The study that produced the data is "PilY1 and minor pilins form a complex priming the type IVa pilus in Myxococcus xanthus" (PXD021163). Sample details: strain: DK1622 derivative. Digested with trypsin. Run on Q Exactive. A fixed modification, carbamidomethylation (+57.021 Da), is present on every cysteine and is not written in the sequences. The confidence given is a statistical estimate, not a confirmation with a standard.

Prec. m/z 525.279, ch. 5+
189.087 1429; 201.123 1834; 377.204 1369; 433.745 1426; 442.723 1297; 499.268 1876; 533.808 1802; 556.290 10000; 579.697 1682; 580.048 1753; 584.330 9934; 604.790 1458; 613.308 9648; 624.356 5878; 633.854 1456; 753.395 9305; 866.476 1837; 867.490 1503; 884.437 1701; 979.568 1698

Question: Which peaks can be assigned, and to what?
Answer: b10++ 556.290; y10++ 584.330; b11++ 613.308; b7 753.395; y5 624.356; b9++ 499.268; y7 866.476; int(VT) 201.123; y9++ 533.808; b8 884.437; y8 979.568; b11-NH3++ 604.790; y11++ 633.854; b2 189.087; y7++ 433.745; b7++ 377.204; b8++ 442.723

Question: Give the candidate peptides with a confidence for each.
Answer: STSHRLAMLNNMVTSLLEHQAIR 99%

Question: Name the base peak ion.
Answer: The peak at m/z 556.290 belongs to b10++, i.e. the first 10 residues (STSHRLAMLN), charge 2+.

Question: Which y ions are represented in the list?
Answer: y5, y7, y8, y9, y10 and y11.